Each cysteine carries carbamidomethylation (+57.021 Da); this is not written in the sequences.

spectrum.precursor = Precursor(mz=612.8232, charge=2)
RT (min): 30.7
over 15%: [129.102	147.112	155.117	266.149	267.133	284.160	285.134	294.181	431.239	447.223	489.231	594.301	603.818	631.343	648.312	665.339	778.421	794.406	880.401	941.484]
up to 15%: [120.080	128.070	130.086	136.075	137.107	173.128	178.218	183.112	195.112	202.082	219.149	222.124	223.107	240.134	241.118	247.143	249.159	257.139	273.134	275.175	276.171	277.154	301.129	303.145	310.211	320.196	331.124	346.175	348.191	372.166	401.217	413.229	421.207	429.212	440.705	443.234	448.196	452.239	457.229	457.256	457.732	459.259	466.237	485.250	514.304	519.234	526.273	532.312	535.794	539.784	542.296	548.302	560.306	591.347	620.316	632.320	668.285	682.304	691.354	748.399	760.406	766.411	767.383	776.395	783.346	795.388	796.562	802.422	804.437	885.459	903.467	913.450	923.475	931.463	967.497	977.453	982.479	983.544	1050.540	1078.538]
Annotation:
- 147.112: y1 +K
- 294.181: y2 +F
- 431.239: y3 +H
- 594.301: y4 +Y
- 665.339: y5 +A
- 778.421: y6 +L
- 941.484: y7 +Y
- 284.160: b2 +(+26)-EK
- 447.223: b3 +Y
- 560.306: b4 +L
- 631.343: b5 +A
- 794.406: b6 +Y
- 931.463: b7 +H
- 466.237: b7 2+
- 1078.538: b8 +F
- 129.102: y1-H2O
- 130.086: y1-NH3
- 276.171: y2-H2O
- 277.154: y2-NH3
- 413.229: y3-H2O
- 648.312: y5-NH3
- 266.149: b2-H2O
- 267.133: b2-NH3
- 429.212: b3-H2O
- 542.296: b4-H2O
- 776.395: b6-H2O
- 913.450: b7-H2O
- 457.229: b7-H2O 2+
- 128.070: a1
- 532.312: a4
- 766.411: a6
- 903.467: a7
- 1050.540: a8
- 603.818: p-H2O 2+
- 257.139: HF-CO internal
- 273.134: YH-CO internal
- 285.134: HF internal
- 301.129: YH internal
- 348.191: YLA internal
- 372.166: AYH internal
- 448.196: YHF internal
- 485.250: LAYH internal
- 519.234: AYHF internal
- 120.080: F immonium
- 136.075: Y immonium
- 457.732: b7-H2O 2+ iso1
Top candidate: (+26)-EKYLAYHFK
Estimated probability: 90%
Calculated monoisotopic mass: 1223.6339 Da
Mass error: -1.7 ppm
Matched intensity: 68%
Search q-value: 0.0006
Source protein: GldM (gldM, A5FIT0)
Location: 185-193
Observed mass: 1223.632 Da

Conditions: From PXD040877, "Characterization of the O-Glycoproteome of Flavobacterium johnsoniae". The analysed material came from Flavobacterium johnsoniae UW101. Sample conditions: strain: UW101; extract: SDS-PAGE gel bands, trypsin digest. Cleaved with trypsin. The measurements were made on Orbitrap Fusion Lumos.